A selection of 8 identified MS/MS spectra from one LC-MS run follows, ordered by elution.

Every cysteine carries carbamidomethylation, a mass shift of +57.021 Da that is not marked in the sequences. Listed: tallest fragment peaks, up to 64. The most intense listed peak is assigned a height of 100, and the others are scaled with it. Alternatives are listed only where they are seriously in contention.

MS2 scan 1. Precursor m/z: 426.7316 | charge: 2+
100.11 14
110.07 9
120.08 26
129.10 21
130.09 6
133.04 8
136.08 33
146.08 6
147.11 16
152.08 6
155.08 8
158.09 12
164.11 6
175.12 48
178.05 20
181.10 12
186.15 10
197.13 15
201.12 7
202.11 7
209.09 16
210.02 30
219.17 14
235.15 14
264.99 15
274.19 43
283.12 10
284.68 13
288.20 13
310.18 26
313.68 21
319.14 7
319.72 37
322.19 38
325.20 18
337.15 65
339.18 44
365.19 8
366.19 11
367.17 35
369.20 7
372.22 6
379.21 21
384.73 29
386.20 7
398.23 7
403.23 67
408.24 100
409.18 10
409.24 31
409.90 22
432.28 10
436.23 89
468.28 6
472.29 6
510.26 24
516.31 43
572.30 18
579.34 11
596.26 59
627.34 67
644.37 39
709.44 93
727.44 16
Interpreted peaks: 403.23 [y3] | 627.34 [y5-NH3] | 337.15 [b3] | 175.12 [y1] | 274.19 [y2] | 516.31 [y4] | 644.37 [y5] | 313.68 [y5-H2O^2+] | 209.09 [b2] | 158.09 [y1-NH3] | 181.10 [a2] | 319.14 [b3-H2O] | 386.20 [y3-NH3]
Call: (-17.03)-QPQIEVR [99%]
Precursor mass error: -1.7 ppm | Explained intensity: 29% | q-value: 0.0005 | Protein match: Uncharacterized protein (CHLRE_11g480650v5, A0A2K3D8N5)

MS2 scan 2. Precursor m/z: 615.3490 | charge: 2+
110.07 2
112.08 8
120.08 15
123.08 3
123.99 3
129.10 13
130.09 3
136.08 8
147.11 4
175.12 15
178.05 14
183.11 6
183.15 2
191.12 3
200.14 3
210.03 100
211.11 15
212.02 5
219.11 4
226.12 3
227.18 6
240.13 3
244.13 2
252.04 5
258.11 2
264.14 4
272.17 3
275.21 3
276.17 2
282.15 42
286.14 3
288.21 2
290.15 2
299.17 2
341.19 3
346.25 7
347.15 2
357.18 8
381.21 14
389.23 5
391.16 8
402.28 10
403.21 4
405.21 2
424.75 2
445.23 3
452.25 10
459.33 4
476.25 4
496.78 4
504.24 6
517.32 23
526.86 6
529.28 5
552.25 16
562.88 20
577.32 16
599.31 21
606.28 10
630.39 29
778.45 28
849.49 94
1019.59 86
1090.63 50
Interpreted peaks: 849.49 [y8] | 1019.59 [y10] | 1090.63 [y11] | 282.15 [b3] | 778.45 [y7] | 599.31 [b6] | 120.08 [imm(F)] | 211.11 [b2] | 381.21 [b4] | 129.10 [y1-H2O] | 452.25 [b5] | 391.16 [internal-AFGD] | 112.08 [a1] | 357.18 [internal-GDIA] | 346.25 [y3] | 183.11 [a2] | 264.14 [b3-H2O] | 147.11 [y1] | 219.11 [internal-AF] | 459.33 [y4] | 191.12 [internal-AF-CO] | 200.14 [internal-AK] | 275.21 [y2] | 130.09 [y1-NH3] | 286.14 [internal-GDI]
Call: (+42.01)-PAAVAFGDIAKK [99%]
Precursor mass error: +1.5 ppm | Explained intensity: 56% | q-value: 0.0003 | Protein match: Uncharacterized protein (CHLRE_01g013700v5, A8HPF4)

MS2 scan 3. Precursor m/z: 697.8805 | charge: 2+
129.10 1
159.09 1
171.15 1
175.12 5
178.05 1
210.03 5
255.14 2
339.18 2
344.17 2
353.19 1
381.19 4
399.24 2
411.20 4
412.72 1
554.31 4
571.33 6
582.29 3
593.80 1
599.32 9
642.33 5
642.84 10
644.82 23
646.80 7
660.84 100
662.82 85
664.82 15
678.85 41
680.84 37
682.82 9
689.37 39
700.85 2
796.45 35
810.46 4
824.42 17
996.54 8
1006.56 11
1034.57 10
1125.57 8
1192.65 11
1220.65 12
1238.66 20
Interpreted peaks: 689.37 [prec-NH3^2+] | 796.45 [y7] | 1238.66 [y11] | 824.42 [b8] | 1220.65 [b11] | 1006.56 [a10] | 1192.65 [a11] | 1034.57 [b10] | 599.32 [b5] | 1125.57 [y10] | 996.54 [y9] | 571.33 [y4] | 175.12 [y1] | 554.31 [y4-NH3] | 582.29 [b5-NH3] | 344.17 [y2-NH3] | 399.24 [b3] | 412.72 [b8^2+] | 159.09 [imm(W)]
Call: RLEAEPGAPLWR [99%]
Precursor mass error: -0.1 ppm | Explained intensity: 36% | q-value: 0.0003 | Protein match: Phospholipid/glycerol acyltransferase domain-containing protein (CHLRE_10g460350v5, A0A2K3DBU6)

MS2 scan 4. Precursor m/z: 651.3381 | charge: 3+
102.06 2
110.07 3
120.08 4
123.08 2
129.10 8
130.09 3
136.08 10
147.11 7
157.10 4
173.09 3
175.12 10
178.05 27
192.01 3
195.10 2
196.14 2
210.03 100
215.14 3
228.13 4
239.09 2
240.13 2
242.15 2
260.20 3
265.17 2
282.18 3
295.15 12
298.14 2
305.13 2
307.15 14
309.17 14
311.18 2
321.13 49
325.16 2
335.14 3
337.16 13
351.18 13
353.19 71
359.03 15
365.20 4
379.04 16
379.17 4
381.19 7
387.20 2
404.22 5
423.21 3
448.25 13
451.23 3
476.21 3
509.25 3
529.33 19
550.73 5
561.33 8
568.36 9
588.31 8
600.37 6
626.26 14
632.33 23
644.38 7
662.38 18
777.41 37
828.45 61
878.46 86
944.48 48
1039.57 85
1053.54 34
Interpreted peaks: 878.46 [y8] | 828.45 [b8] | 777.41 [y7] | 662.38 [y6] | 448.25 [y4] | 175.12 [y1] | 588.31 [b11^2+] | 561.33 [y5]
Call: LLSRDTAAM(+15.99)VTDTIATTR [90%]
Precursor mass error: -6.1 ppm | Explained intensity: 25% | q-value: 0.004 | Protein match: Peptidase M20 dimerisation domain-containing protein (CHLRE_12g508500v5, A8IKB4)

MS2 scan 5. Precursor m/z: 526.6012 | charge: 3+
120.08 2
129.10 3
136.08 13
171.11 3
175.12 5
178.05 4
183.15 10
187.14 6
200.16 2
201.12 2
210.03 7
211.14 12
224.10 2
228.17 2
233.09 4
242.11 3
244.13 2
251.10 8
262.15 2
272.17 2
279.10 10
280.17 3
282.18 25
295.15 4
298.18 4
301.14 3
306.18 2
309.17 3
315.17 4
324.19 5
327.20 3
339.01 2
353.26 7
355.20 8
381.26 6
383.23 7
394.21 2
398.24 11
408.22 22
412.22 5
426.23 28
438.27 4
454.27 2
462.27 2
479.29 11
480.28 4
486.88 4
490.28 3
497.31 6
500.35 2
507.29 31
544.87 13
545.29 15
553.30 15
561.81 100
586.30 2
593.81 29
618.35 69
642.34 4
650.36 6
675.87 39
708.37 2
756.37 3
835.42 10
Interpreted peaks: 561.81 [y9-CH4SO^2+] | 618.35 [y10-CH4SO^2+] | 593.81 [y9^2+] | 545.29 [y4] | 136.08 [imm(Y)] | 279.10 [b2] | 251.10 [a2] | 650.36 [y10^2+] | 175.12 [y1] | 262.15 [y2]
Call: YDLPLRQM(+15.99)PWSR [90%]
Precursor mass error: -0.2 ppm | Explained intensity: 41% | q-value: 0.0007 | Protein match: Betaine lipid synthase (BTA1, Q6DN05)

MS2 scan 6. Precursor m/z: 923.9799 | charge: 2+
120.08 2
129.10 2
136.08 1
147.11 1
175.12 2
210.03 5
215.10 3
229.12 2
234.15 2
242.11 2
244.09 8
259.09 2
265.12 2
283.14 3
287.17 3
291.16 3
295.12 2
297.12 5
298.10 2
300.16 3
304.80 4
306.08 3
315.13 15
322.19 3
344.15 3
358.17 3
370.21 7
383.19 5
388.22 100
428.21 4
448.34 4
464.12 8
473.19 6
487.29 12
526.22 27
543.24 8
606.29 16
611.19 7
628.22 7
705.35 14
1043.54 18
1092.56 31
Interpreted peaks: 388.22 [y4] | 1092.56 [y11] | 526.22 [b5-NH3] | 315.13 [b3] | 487.29 [y5] | 543.24 [b5] | 244.09 [b2] | 370.21 [y4-H2O] | 297.12 [b3-H2O] | 428.21 [b4] | 300.16 [internal-DAI] | 291.16 [y3] | 129.10 [y1-H2O] | 298.10 [b3-NH3] | 229.12 [internal-ID] | 234.15 [y2] | 242.11 [internal-PGS] | 136.08 [imm(Y)] | 147.11 [y1]
Call: QDAIDLVSGAYQVVPGSK [99%]
Precursor mass error: -1.1 ppm | Explained intensity: 66% | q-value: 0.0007 | Protein match: SAC domain-containing protein (CHLRE_09g388750v5, A0A2K3DDN4)

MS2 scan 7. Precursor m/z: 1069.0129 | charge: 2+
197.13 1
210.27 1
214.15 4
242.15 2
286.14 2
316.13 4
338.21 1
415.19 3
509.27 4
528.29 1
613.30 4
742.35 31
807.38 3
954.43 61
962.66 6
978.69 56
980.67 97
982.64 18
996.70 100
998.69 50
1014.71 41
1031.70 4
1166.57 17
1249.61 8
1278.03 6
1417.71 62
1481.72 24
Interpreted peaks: 1417.71 [y12-CH4SO] | 954.43 [y7] | 742.35 [y5] | 1481.72 [y12] | 1166.57 [y9] | 1249.61 [y10-CH4SO] | 214.15 [a2] | 613.30 [y4] | 509.27 [b5-H2O] | 316.13 [internal-PAM(+15.99)] | 807.38 [b8-NH3] | 242.15 [b2] | 286.14 [internal-LGD] | 528.29 [internal-PAM(+15.99)VL] | 338.21 [b3-NH3]
Call: QILGDEPAM(+15.99)VLPDERQFY [90%]
Precursor mass error: -4.0 ppm | Explained intensity: 37% | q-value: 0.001 | Protein match: Mitochondrial NADH:ubiquinone oxidoreductase 13 kDa subunit (CHLRE_03g204650v5, Q6QIV9)

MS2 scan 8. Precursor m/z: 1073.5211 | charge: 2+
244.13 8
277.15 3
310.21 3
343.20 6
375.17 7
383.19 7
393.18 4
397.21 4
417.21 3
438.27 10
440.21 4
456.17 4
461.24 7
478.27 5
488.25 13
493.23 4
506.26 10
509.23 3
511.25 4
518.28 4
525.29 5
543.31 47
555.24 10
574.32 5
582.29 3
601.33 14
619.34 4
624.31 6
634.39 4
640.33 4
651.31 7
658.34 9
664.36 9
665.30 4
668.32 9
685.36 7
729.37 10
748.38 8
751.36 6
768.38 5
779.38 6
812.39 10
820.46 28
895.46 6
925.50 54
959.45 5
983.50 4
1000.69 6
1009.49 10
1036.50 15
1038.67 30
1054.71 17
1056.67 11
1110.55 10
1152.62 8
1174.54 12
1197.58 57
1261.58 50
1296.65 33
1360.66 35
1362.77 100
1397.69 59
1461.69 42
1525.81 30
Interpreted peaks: 1397.69 [y12-CH4SO] | 1197.58 [y10-CH4SO] | 1261.58 [y10] | 1461.69 [y12] | 1360.66 [y11] | 1296.65 [y11-CH4SO] | 1174.54 [y9] | 1110.55 [y9-CH4SO] | 555.24 [b6-NH3] | 1009.49 [y8-CH4SO] | 812.39 [y6] | 668.32 [b7-NH3] | 244.13 [b3] | 748.38 [y6-CH4SO] | 685.36 [b7] | 895.46 [y7-CH4SO] | 779.38 [y13-NH3^2+] | 343.20 [b4] | 768.38 [b8-H2O] | 959.45 [y7] | 440.21 [b5-H2O] | 518.28 [y4]
Call: SGVVDNLTVSTNFFM(+15.99)EELK [99%]
Precursor mass error: -1.1 ppm | Explained intensity: 43% | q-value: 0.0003 | Protein match: Betaine lipid synthase (BTA1, Q6DN05)
Probable second peptide in the scan: LSAAYLYPLVQPVADPALDK [z=2] - 506.26 [b5] | 543.31 [y5] | 619.34 [b6] | 658.34 [y6] | 729.37 [y7] | 925.50 [y9] | 1362.77 [y13]

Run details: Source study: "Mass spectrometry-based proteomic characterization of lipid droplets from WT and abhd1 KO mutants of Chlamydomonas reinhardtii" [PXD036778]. Sample organism: Chlamydomonas reinhardtii. Lipid droplets isolated by sucrose gradient flotation from French-press lysed N-starved cells, detergent and salt washed, trypsin digested, nanoLC-MS/MS on Q Exactive HF, label-free. Experimental condition: material: isolated lipid droplets; treatment: nitrogen starvation; genotype: abhd1-1 knockout. The proteins had been digested by trypsin. Acquisition was done on Q Exactive HF.